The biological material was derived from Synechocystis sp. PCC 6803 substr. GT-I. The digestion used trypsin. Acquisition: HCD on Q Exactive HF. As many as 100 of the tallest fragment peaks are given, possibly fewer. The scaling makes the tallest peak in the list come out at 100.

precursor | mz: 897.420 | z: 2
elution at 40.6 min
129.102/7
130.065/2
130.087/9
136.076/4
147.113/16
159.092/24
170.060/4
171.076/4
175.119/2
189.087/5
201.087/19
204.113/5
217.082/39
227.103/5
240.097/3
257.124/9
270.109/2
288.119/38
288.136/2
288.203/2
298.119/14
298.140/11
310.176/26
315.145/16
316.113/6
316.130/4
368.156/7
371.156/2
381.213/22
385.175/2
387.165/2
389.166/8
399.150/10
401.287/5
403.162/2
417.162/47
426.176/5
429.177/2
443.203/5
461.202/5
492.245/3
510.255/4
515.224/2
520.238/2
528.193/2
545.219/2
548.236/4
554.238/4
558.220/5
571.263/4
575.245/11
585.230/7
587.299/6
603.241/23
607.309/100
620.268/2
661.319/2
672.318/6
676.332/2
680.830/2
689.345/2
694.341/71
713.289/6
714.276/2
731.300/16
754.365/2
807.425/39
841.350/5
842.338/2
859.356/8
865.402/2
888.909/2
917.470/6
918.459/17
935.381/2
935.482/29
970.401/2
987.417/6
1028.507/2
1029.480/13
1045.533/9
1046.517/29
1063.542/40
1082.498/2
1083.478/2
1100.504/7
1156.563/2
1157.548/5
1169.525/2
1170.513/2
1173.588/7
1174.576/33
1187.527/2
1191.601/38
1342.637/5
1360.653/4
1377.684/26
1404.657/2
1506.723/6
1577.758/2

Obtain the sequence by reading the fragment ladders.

Precursor: m/z 897.420; charge: 2+; neutral mass: 1792.825 Da.

From a start of water plus a proton (19.018), the y ions read from the C-terminal end:
y1 147.113: +128.095 = K
y2 310.176: +163.063 = Y
y3 381.213: +71.037 = A
y4 510.255: +129.042 = E
y5 607.309: +97.054 = P
y6 694.341: +87.032 = S
y7 807.425: +113.084 = L/I
y8 935.482: +128.057 = Q
y9 1063.542: +128.060 = Q
y10 1191.601: +128.059 = Q
y11 1377.684: +186.083 = W
y12 1506.723: +129.039 = E
y13 1577.758: +71.035 = A
What is left from the last y ion to MH+: 216.07 = tentatively D + T, or E + S, order unknown

Series: b; read from: N-terminus; start: a proton (1.007):
b2 217.082: +216.075 = tentatively D + T, or E + S, order unknown
b3 288.119: +71.037 = A
b4 417.162: +129.043 = E
b5 603.241: +186.079 = W
b6 731.300: +128.059 = Q
b7 859.356: +128.056 = Q
b8 987.417: +128.061 = Q
b9 1100.504: +113.087 = L/I
b10 1187.527: +87.023 = S

Reading, N- to C-terminus: [216.075 Da]AEWQQQLSPEAYK (unresolved stretches are given as masses). Each L may be isoleucine.

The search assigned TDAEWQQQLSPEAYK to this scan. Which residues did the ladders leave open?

TD accounts for the 216.075 gap (calc. 216.075).
Peptide mass: 1792.827 Da (calculated).

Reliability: 0.99
Assignments: 129.102 y1-H2O, 130.087 y1-NH3, 136.076 immonium Y, 147.113 y1, 159.092 immonium W, 189.087 a2, 201.087 internal-AE, 217.082 b2, 227.103 internal-PE, 257.124 internal-QQ, 270.109 b3-H2O, 288.119 b3, 288.136 internal-EW-CO, 298.119 internal-EW-H2O, 298.140 internal-PEA, 310.176 y2, 315.145 internal-WQ, 316.113 internal-DAE, 316.130 internal-EW, 381.213 y3, 385.175 internal-SPEA, 387.165 internal-AEW, 389.166 a4, 399.150 b4-H2O, 417.162 b4, 443.203 internal-WQQ, 461.202 internal-PEAY, 492.245 y4-H2O, 510.255 y4, 515.224 internal-AEWQ, 571.263 internal-WQQQ, 575.245 a5, 585.230 b5-H2O, 587.299 y10-H2O^2+, 603.241 b5, 607.309 y5, 676.332 y6-H2O, 680.830 y11-NH3^2+, 689.345 y11^2+, 694.341 y6, 713.289 b6-H2O, 714.276 b6-NH3, 731.300 b6, 807.425 y7, 841.350 b7-H2O, 842.338 b7-NH3, 859.356 b7, 888.909 p-NH3^2+, 917.470 y8-H2O, 918.459 y8-NH3, 935.482 y8, 987.417 b8, 1045.533 y9-H2O, 1046.517 y9-NH3, 1063.542 y9, 1082.498 b9-H2O, 1083.478 b9-NH3, 1100.504 b9, 1169.525 b10-H2O, 1170.513 b10-NH3, 1173.588 y10-H2O, 1174.576 y10-NH3, 1187.527 b10, 1191.601 y10, 1360.653 y11-NH3, 1377.684 y11, 1506.723 y12, 1577.758 y13